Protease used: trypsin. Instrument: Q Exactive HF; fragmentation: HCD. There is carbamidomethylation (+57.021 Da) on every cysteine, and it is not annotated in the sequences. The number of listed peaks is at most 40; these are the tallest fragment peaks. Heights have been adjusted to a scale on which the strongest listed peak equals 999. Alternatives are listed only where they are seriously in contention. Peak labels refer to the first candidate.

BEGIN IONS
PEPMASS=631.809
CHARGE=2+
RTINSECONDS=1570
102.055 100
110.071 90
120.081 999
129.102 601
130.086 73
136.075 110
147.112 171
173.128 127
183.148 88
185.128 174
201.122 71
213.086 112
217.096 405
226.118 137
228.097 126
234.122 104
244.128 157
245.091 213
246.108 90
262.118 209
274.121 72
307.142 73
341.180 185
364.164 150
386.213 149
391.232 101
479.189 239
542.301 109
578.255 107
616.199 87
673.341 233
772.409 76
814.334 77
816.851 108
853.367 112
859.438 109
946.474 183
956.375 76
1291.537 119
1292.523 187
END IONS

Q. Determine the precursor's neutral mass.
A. Neutral mass = 2 × (m/z − 1.00728) = 1261.603 Da.

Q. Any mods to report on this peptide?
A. None to report.

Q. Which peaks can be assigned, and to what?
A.
m/z 228.097: b3-H2O
m/z 246.108: b3
m/z 386.213: y3
m/z 542.301: y5
m/z 673.341: y6
m/z 772.409: y7
m/z 859.438: y8
m/z 946.474: y9

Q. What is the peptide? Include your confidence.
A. SSAASSVMGVPNR
Confidence in the match: almost certain

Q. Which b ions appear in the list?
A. b3.

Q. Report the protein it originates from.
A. Dehydrogenase/reductase SDR family member 6 (LOC116290964, A0A6P8HG57, Actinia tenebrosa), residues 139 to 151.

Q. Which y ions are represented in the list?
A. y3, y5, y6, y7, y8 and y9.

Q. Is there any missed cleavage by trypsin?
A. Missed cleavages: none.